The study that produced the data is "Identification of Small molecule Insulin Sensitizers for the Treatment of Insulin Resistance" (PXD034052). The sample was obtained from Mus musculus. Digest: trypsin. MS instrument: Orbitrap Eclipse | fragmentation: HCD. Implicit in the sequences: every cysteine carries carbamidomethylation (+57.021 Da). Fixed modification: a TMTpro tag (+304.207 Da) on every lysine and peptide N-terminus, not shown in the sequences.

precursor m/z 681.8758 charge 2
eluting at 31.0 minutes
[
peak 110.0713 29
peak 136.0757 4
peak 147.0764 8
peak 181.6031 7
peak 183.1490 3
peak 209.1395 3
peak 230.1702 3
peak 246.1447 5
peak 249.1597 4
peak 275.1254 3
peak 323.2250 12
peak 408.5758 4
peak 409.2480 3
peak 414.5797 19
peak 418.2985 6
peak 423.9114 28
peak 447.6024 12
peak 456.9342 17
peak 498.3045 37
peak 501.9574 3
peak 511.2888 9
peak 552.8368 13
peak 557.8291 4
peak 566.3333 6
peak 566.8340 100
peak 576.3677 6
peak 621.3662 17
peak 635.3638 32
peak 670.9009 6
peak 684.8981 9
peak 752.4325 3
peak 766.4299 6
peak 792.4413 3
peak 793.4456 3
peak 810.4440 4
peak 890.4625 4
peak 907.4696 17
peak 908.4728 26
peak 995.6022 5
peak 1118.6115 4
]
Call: LSASEDPLVQ
Confidence: high
Lower-ranked matches: nothing close
Formula: C53[13C]7H100N12[15N]2O21
Mass error: +0.5 ppm
Protein match: Lanosterol synthase (Lss, Q8BLN5)
Neutral mass: 1361.737 Da
Peptide ends: one end was not made by the enzyme
Ion assignments: 147.08 -> y1 +Q, 246.14 -> y2 +V, 418.30 -> b1 +L, 576.37 -> b3 +SA, 792.44 -> b5 +SE, 907.47 -> b6 +D